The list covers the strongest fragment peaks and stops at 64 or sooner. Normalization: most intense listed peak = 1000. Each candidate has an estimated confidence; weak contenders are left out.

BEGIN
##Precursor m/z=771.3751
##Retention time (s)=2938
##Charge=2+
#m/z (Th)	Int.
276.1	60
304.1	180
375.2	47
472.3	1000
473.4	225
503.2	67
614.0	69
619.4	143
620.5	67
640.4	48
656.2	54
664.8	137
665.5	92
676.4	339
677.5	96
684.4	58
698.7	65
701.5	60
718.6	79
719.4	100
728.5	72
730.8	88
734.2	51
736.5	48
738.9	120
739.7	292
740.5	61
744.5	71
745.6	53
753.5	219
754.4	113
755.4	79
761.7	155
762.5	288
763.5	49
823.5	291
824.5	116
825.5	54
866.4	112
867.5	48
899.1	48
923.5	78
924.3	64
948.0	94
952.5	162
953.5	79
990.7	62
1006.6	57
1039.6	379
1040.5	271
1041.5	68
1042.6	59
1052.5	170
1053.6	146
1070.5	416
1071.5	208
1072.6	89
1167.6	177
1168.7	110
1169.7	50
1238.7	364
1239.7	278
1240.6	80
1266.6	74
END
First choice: M[+15.9949]GVAQSEFGFPVTR
Estimated probability: 99%
Error: +0.8 ppm | Bond coverage: 9 of 13 | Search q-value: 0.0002 | Measured neutral mass: 1540.736 Da | Stretches of unproven order: M1-V3, P11-V12, T13-R14
Ions assigned:
mz,ion
304.1,b3
472.3,y4
473.4,y4 iso1
503.2,b5
619.4,y5
620.5,y5 iso1
676.4,y6
677.5,y6 iso1
701.5,b7-H2O
719.4,b7
762.5,p-H2O 2+
823.5,y7
824.5,y7 iso1
866.4,b8
867.5,b8 iso1
923.5,b9
952.5,y8
953.5,y8 iso1
1039.6,y9
1040.5,y9 iso1
1052.5,b10-H2O
1070.5,b10
1071.5,b10 iso1
1167.6,y10
1168.7,y10 iso1
1238.7,y11
1239.7,y11 iso1
1266.6,b12

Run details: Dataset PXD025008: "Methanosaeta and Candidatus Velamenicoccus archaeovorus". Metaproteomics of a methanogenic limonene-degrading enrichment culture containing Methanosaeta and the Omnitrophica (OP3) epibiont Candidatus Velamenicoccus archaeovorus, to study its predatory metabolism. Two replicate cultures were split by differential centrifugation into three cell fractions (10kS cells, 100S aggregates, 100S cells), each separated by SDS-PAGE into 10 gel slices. Sample details: run type: fraction series; organism: Methanosaeta and Candidatus Velamenicoccus archaeovorus (enrichment culture); material: cells; medium: methanogenic medium with limonene as carbon source; extract: 10 000 S pellet (10kS cells); fraction: gel slice 01. The peptides result from digestion with trypsin. Tandem mass spectra were obtained on LTQ Orbitrap Velos by means of CID fragmentation. Fragment m/z values are accurate only to about 0.5.